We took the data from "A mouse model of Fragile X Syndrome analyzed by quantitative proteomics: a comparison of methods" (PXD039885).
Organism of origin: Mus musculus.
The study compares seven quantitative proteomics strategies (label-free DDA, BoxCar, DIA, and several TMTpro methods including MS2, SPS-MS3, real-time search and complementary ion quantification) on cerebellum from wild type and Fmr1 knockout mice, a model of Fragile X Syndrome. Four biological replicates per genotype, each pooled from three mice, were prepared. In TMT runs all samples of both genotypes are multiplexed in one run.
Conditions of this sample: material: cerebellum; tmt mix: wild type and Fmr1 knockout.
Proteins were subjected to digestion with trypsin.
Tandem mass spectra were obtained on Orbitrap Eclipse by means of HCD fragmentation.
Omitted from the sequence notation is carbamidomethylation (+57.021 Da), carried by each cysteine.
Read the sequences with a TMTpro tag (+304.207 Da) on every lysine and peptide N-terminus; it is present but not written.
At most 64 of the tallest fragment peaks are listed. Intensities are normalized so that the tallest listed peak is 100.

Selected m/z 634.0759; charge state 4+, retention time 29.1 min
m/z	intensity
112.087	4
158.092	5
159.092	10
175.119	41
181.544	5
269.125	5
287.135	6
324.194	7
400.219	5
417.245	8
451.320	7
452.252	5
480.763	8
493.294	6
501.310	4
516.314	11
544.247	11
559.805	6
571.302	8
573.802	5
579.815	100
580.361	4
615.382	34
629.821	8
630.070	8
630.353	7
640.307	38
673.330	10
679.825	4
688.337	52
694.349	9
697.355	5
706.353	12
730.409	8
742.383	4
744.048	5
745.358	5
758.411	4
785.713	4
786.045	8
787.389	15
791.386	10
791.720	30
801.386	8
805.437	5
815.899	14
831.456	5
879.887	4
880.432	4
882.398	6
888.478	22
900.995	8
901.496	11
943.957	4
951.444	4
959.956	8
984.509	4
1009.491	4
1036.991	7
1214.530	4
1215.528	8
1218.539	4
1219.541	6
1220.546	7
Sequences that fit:
1. RGEQQGWNDNRGTDVVLER: 99%
PTMs: only the fixed ones | Calculated mass: 2532.2754 Da | Precursor mass error: -0.4 ppm | Intensity explained: 74% | Cleavages seen: 15 of 18 | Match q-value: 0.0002 | Protein match: Intracellular hyaluronan-binding protein 4 (Habp4, Q9JKS5) | Protein's organism: Mus musculus
Explained peaks:
112.087	4	imm R-NH3
158.092	5	y1-NH3
159.092	10	imm W
175.119	41	y1
181.544	5	?
269.125	5	?
287.135	6	y2-NH3
324.194	7	b3^2+
400.219	5	y3-NH3
417.245	8	y3
451.320	7	?
452.252	5	b5^2+
480.763	8	b6^2+
493.294	6	?
501.310	4	b2-NH3
516.314	11	y4
544.247	11	?
559.805	6	?
571.302	8	y10-NH3^2+
573.802	5	b7^2+
579.815	100	y10^2+
580.361	4	?
615.382	34	y5
629.821	8	precursor-NH3^4+
630.070	8	precursor-NH3^4+ 13C
630.353	7	b3-NH3
640.307	38	b14^3+
673.330	10	b15^3+
679.825	4	b9-NH3^2+
688.337	52	b9^2+
694.349	9	y12^2+
697.355	5	?
706.353	12	b16^3+
730.409	8	y6
742.383	4	?
744.048	5	b17^3+
745.358	5	b10^2+
758.411	4	b4-NH3
785.713	4	?
786.045	8	?
787.389	15	y13^2+
791.386	10	?
791.720	30	?
801.386	8	?
805.437	5	?
815.899	14	y14^2+
831.456	5	y7
879.887	4	?
880.432	4	?
882.398	6	?
888.478	22	y8
900.995	8	?
901.496	11	?
943.957	4	y16^2+
951.444	4	b14-NH3^2+
959.956	8	b14^2+
984.509	4	?
1009.491	4	b15^2+
1036.991	7	y18^2+
1214.530	4	?
1215.528	8	?
1218.539	4	?
1219.541	6	?
1220.546	7	?